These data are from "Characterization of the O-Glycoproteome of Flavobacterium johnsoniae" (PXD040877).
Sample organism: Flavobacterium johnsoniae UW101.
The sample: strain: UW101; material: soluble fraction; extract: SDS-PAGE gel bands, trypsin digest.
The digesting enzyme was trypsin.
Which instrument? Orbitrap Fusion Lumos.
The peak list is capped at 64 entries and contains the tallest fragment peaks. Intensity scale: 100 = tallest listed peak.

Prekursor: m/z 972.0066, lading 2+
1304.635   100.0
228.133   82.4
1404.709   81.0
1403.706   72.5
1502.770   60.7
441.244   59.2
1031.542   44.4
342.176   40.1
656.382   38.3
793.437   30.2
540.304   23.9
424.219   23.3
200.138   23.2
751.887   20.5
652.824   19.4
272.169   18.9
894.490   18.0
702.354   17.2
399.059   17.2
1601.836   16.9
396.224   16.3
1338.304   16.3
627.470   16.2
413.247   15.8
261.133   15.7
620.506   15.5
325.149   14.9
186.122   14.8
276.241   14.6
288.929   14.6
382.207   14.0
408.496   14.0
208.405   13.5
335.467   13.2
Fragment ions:
272.17 → y2 +PR
656.38 → y6
793.44 → y7 +H
894.49 → y8 +T
1031.54 → y9 +H
1304.64 → y12 +GSE
652.82 → y12 2+
1403.71 → y13 +V
702.35 → y13 2+
1502.77 → y14 +V
751.89 → y14 2+
1601.84 → y15 +V
228.13 → b2 +NL
342.18 → b3 +N
441.24 → b4 +V
540.30 → b5 +V
325.15 → b3-NH3
424.22 → b4-NH3
200.14 → a2
413.25 → a4
1404.71 → y13 M+1
What it could be:
#1 NLNVVVGSEHTHGAQKPR, near certain, 99%
Mods: none; Calculated monoisotopic mass: 1942.0133 Da; Intensity explained: 81%; Source protein: Large ribosomal subunit protein uL13 (rplM, A5FJH1); Location: 126-143; Species: Flavobacterium johnsoniae; Measured neutral mass: 1941.999 Da